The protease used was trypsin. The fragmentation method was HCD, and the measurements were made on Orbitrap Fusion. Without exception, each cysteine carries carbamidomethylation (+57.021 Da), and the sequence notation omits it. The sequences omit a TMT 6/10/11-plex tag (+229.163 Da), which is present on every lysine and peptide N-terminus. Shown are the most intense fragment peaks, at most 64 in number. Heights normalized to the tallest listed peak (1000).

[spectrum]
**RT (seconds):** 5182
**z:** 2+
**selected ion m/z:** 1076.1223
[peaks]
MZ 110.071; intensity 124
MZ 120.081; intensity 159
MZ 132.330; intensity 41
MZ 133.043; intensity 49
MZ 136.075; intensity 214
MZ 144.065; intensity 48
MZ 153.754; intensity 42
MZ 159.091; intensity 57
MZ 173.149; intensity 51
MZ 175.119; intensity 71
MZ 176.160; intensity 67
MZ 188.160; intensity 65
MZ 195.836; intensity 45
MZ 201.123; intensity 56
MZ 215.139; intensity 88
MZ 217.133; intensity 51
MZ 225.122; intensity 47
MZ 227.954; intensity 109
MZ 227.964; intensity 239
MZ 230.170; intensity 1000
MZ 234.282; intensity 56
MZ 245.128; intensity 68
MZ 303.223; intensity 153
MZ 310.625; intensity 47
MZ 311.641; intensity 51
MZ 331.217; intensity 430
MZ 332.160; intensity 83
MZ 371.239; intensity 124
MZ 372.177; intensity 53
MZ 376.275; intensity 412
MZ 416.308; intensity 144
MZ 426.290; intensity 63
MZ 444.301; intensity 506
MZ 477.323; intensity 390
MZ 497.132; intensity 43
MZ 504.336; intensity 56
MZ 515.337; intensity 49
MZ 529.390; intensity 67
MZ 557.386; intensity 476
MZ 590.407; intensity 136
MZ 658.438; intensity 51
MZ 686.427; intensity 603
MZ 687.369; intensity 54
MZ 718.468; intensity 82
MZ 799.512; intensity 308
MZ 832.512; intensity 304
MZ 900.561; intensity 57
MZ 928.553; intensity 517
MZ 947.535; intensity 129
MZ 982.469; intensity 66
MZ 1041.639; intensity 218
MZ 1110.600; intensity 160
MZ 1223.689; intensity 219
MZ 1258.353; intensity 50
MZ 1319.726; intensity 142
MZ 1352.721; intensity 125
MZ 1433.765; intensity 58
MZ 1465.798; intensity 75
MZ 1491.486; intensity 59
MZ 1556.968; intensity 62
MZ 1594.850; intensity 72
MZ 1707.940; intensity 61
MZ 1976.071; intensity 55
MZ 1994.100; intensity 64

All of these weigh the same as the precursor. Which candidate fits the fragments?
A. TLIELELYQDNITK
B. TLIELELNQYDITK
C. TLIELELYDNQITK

C = TLIELELYDNQITK. Count the b and y ions that match: 17 for A, 16 for B and 21 for C.

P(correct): 99%
Fragment matches: 136.075 Imm-Y; 215.139 internal IT; 230.170 whole tag; 303.223 a1; 331.217 b1; 372.177 internal ELE; 376.275 y1; 416.308 a2; 426.290 b2-H2O; 444.301 b2; 477.323 y2; 529.390 a3; 557.386 b3; 590.407 y3; 686.427 b4; 718.468 y4; 799.512 b5; 832.512 y5; 900.561 a6; 928.553 b6; 947.535 y6; 1041.639 b7; 1110.600 y7; 1223.689 y8; 1319.726 b9; 1352.721 y9; 1433.765 b10; 1465.798 y10; 1594.850 y11; 1707.940 y12